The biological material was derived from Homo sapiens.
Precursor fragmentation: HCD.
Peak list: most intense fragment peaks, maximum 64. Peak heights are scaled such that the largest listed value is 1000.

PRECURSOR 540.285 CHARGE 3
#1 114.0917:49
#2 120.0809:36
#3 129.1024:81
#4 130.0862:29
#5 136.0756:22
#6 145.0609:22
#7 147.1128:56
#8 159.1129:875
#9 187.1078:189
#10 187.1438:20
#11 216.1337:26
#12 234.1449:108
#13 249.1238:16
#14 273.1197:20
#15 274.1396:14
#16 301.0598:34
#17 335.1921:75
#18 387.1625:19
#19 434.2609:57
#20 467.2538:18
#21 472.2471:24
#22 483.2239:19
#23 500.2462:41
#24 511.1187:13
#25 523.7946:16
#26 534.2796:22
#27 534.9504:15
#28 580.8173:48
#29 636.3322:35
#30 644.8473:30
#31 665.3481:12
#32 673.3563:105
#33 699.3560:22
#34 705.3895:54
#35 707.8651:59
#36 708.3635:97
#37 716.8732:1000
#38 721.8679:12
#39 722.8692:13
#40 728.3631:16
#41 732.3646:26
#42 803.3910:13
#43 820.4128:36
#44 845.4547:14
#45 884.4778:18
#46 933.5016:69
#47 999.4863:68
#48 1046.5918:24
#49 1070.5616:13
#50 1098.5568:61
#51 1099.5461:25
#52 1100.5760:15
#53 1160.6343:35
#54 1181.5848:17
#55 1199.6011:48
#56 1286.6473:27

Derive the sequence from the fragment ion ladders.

Since the precursor at m/z 540.285 has charge 3+, its neutral mass is 1617.833 Da.

y series from the C-terminal end, starting value H2O + H+ (19.018):
y1 147.1128: +128.0950 = K
y2 234.1449: +87.0321 = S
y3 335.1921: +101.0472 = T
y4 434.2609: +99.0688 = V
y6 705.3895: +271.1286 = a gap, perhaps D + R
y7 820.4128: +115.0233 = D
y8 933.5016: +113.0888 = L/I
y9 1046.5918: +113.0902 = L/I
y10 1160.6343: +114.0425 = N
Difference between MH+ and the last y ion: 458.21 = residues not identified by this step

b series read N-terminus first; origin at a proton (1.007):
b2 187.1078: +186.1005 = a gap, perhaps S + V
b3 274.1396: +87.0318 = S
b? 1070.5616: +796.4220 = residues not identified by this step

From b 274.1396, y 1160.6343 and the neutral mass: 185.07 = a gap, perhaps A + N, or G + Q
From b 1070.5616, y 705.3895 and the neutral mass: 156.10 = R
From b 1070.5616, y 434.2609 and the neutral mass: 115.03 = D

Putting the steps together: [gap 186.1005]S[gap 185.07]NLLDRDVTSK. This is not a full sequence. Read L as L or I.

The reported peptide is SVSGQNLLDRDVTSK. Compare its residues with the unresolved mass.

186.1005 Da is SV, whose residues add up to 186.100.
185.07 Da is GQ, whose residues add up to 185.080.
Its calculated mass is 1617.832 Da, and the precursor gives 1617.833.

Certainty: very high, 99%
Fragment annotation: 129.1024 [y1-H2O], 130.0862 [y1-NH3], 145.0609 [SG internal], 147.1128 [y1], 159.1129 [a2], 187.1078 [b2], 216.1337 [y2-H2O], 234.1449 [y2], 273.1197 [SGQ internal], 274.1396 [b3], 335.1921 [y3], 387.1625 [DRD internal], 434.2609 [y4], 467.2538 [y8^2+], 500.2462 [LDRD internal], 523.7946 [y9^2+], 534.2796 [p-H2O^3+], 580.8173 [y10^2+], 636.3322 [y11-NH3^2+], 644.8473 [y11^2+], 673.3563 [y12^2+], 705.3895 [y6], 707.8651 [y13-H2O^2+], 708.3635 [y13-NH3^2+], 716.8732 [y13^2+], 728.3631 [b14-NH3^2+], 803.3910 [y7-NH3], 820.4128 [y7], 933.5016 [y8], 1046.5918 [y9], 1070.5616 [b10], 1160.6343 [y10]